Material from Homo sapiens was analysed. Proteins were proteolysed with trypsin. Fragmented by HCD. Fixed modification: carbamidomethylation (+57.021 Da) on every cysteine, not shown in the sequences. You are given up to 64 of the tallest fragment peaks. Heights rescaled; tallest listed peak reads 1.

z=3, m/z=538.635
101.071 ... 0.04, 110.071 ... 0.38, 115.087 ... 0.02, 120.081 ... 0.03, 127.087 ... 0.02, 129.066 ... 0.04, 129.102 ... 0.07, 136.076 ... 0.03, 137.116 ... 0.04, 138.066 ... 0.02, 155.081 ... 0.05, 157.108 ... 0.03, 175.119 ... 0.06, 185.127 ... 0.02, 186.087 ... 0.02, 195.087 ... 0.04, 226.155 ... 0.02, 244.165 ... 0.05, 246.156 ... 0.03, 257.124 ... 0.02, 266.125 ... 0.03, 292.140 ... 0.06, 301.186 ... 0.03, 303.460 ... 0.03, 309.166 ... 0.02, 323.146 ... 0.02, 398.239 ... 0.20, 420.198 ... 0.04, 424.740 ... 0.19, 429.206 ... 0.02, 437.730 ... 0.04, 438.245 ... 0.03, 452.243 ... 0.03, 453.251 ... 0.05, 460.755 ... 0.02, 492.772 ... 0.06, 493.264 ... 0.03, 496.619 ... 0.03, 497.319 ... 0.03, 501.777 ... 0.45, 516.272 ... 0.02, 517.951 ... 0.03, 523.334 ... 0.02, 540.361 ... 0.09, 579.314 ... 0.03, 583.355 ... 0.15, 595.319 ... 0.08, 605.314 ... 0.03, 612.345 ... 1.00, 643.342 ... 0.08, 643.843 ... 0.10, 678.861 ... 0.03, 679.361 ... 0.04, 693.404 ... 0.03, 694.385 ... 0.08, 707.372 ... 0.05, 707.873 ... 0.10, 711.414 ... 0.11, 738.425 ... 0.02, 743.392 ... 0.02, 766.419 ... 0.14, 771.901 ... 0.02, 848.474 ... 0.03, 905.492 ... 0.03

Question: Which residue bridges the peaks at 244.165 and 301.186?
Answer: The match is glycine (G): gap 57.021, residue mass 57.021.

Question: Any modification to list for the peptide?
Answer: Modifications to report: none.

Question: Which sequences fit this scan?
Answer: {"RGILGDPGHQGKPGPK": "very strong"}

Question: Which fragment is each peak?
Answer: Imm-Q at 101.07; Imm-H at 110.07; PG-CO internal at 127.09; y1-H2O at 129.10; PG internal at 155.08; QG internal at 186.09; GH internal at 195.09; y2-H2O at 226.16; y2 at 244.17; HQ internal at 266.13; PGH internal at 292.14; y3 at 301.19; GHQ internal at 323.15; y4 at 398.24; PGHQ internal at 420.20; y8++ at 424.74; b9++ at 452.24; y9++ at 453.25; y10-NH3++ at 493.26; b5 at 497.32; y10++ at 501.78; b10++ at 516.27; y6 at 583.36; b6-NH3 at 595.32; PGHQGK internal at 605.31; b6 at 612.35; y7-NH3 at 694.39; y7 at 711.41; a8 at 738.43; b8 at 766.42; y8 at 848.47; y9 at 905.49

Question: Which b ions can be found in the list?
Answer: b5, b6, b8, b9 and b10.